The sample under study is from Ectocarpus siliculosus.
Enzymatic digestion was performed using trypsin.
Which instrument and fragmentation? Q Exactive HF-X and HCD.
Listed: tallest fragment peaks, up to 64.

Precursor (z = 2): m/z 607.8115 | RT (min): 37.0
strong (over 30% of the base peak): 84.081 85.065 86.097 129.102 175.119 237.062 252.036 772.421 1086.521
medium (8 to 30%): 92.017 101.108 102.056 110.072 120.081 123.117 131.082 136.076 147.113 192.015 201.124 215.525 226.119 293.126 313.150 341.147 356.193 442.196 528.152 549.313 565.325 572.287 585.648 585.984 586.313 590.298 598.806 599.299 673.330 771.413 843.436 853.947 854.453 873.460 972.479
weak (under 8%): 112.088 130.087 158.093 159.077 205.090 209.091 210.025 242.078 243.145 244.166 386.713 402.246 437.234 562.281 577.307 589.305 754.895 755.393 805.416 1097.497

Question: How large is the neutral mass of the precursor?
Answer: The calculation (m/z − 1.00728) × 2 returns 1213.608 Da.

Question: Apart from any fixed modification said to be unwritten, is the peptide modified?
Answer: Modifications to report: none.

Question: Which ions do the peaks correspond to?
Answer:
- 84.081: immonium K-NH3
- 86.097: immonium L/I
- 101.108: a1
- 102.056: immonium E
- 112.088: immonium R-NH3
- 120.081: immonium F
- 136.076: immonium Y
- 158.093: y1-NH3
- 175.119: y1
- 226.119: b2-NH3
- 243.145: b2
- 572.287: y4
- 598.806: prec-H2O^2
- 599.299: prec-NH3^2
- 673.330: y5
- 843.436: y7
- 972.479: y8
- 1086.521: y9

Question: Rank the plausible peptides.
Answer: KNEGITSFYR - 99%